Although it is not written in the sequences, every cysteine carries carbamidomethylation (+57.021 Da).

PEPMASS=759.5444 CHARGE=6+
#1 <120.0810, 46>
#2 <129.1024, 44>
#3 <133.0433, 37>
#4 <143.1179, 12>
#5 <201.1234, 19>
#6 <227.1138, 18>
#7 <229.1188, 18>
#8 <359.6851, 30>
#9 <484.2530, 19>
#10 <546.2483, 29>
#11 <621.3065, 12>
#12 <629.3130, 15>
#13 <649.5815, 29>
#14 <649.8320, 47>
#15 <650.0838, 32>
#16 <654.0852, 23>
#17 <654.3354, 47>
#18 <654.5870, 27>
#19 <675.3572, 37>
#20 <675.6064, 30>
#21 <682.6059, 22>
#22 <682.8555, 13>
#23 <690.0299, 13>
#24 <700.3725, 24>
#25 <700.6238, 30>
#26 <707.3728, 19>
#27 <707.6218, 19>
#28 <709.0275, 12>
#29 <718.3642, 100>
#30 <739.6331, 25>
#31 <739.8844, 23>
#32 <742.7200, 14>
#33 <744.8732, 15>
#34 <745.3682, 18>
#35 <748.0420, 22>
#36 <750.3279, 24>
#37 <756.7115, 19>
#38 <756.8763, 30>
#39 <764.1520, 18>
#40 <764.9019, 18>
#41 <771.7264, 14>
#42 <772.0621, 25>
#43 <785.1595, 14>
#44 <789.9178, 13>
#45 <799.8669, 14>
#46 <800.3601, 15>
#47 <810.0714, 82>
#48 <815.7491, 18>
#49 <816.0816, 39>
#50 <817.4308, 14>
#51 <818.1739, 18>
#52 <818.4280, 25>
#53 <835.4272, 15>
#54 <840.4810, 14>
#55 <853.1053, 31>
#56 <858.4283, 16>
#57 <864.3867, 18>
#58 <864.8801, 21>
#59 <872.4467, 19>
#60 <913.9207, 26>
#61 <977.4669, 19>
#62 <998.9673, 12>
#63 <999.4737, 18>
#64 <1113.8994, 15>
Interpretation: DAYERRNADSHRVIGTLLGTSDKGIVEVTNCFCVPHKEHA [good]
Calculated monoisotopic mass: 4551.2136 Da
Error: +2.0 ppm
Bonds covered: 17 of 39
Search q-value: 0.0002
Species: Trichoplusia ni
Neutral mass: 4551.223 Da
Ions assigned:
m/z 120.0810: F immonium
m/z 133.0433: C(cam) immonium
m/z 227.1138: y2
m/z 359.6851: y6++
m/z 484.2530: y4
m/z 546.2483: b9++
m/z 621.3065: y5
m/z 629.3130: int. PHKEH
m/z 690.0299: b18+++
m/z 709.0275: b19+++
m/z 718.3642: y6
m/z 742.7200: b20+++
m/z 750.3279: y12++
m/z 756.7115: precursor-NH3^6
m/z 756.8763: precursor-NH3^6 13C
m/z 771.7264: b21+++
m/z 772.0621: b21+++ 13C
m/z 799.8669: y13++
m/z 810.0714: b22+++
m/z 817.4308: y7
m/z 864.3867: y14++
m/z 913.9207: y15++
m/z 977.4669: y8
m/z 998.9673: y17++
m/z 999.4737: y17++ 13C

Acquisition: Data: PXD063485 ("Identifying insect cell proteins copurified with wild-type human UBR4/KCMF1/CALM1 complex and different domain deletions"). The biological material was derived from Trichoplusia ni. Enzyme: Asp-N. Instrument: Orbitrap Exploris 480, HCD.